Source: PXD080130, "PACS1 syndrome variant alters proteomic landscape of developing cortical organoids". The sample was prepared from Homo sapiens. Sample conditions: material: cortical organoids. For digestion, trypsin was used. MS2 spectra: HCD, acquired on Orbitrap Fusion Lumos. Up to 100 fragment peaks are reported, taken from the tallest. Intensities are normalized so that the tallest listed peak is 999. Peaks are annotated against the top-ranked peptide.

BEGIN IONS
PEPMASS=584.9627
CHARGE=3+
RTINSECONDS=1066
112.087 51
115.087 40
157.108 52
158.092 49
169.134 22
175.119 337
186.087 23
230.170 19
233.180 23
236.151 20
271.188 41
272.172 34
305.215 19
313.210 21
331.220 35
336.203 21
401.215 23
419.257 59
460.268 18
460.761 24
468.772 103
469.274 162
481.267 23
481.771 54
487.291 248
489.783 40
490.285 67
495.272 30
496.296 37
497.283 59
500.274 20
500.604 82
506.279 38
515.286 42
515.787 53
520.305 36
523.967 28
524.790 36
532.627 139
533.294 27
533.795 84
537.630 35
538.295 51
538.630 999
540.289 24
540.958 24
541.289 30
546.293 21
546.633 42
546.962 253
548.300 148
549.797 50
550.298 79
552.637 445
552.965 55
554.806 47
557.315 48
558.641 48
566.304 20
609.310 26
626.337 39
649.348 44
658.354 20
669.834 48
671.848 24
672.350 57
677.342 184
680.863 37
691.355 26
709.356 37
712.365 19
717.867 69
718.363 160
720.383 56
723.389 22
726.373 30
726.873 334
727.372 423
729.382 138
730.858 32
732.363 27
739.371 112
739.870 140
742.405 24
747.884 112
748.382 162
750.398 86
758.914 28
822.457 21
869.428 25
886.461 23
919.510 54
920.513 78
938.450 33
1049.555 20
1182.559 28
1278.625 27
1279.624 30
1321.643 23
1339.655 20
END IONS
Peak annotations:
y1	175.12
y2	331.22
y3	460.27
y4	557.32
b1	419.26
b2	548.30
b3	677.34
b6(2+)	515.29
y1-H2O	157.11
y1-NH3	158.09
y2-H2O	313.21
y4-NH3	540.29
y5-H3PO4	626.34
y8-H3PO4(2+)	489.78
b6-H2O(2+)	506.28
b7-H3PO4(2+)	549.80
a2	520.31
a3	649.35
imm. R-NH3	112.09
tag ion	305.22
b6(2+) M+1	515.79
Assignment: (+304.21)-NEEPVRS(+79.97)PERR
Probability: 0.99
Formula: C63[13C]7H119N22[15N]2O26P
Calculated mass: 1751.8641 Da
Error: +1.3 ppm
Organism: Homo sapiens
Measured neutral mass: 1751.866 Da
Order not shown by the fragments: P4-R6